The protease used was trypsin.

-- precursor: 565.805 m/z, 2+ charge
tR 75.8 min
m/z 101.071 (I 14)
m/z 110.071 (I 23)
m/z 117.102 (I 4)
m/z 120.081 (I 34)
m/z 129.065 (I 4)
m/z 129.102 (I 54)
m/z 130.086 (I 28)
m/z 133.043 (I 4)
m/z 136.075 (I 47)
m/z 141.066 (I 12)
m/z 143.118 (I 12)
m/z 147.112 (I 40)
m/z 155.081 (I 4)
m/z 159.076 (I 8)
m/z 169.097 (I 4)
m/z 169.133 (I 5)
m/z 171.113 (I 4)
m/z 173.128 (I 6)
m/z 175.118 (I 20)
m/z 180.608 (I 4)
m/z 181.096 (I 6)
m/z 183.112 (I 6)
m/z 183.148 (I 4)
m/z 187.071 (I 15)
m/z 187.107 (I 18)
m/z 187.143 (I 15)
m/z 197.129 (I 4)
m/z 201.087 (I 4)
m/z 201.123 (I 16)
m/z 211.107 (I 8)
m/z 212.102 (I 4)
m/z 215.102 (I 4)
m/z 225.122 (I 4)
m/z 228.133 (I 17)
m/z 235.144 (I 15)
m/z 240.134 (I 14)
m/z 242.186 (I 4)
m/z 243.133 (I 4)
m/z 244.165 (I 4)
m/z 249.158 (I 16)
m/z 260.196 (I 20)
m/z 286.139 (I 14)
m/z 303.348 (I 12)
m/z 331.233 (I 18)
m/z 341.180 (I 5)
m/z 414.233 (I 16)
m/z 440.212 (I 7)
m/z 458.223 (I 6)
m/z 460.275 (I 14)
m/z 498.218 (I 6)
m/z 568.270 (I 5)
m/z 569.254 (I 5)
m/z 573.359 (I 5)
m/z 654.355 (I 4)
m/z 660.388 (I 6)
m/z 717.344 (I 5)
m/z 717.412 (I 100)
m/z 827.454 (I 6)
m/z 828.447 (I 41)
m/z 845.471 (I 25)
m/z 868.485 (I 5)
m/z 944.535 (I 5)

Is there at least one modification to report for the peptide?
The answer is no.

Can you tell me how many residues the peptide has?
A total of 11 residues.

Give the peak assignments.
* 147.112 = y1
* 260.196 = y2
* 331.233 = y3
* 460.275 = y4
* 573.359 = y5
* 660.388 = y6
* 717.412 = y7
* 845.471 = y8
* 944.535 = y9
* 187.071 = b2
* 286.139 = b3
* 129.102 = y1-H2O
* 130.086 = y1-NH3
* 242.186 = y2-H2O
* 827.454 = y8-H2O
* 828.447 = y8-NH3
* 414.233 = y8-H2O^2+
* 159.076 = a2
* 173.128 = SL-CO internal
* 183.112 = SL-H2O internal
* 187.107 = DV-CO internal
* 201.087 = EA internal
* 201.123 = SL internal
* 215.102 = DV internal
* 225.122 = LE-H2O internal
* 228.133 = VQ internal
* 243.133 = LE internal
* 101.071 = Q immonium

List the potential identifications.
1. ADVQGSLEAIK (confidence 99%)

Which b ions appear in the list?
b2 and b3.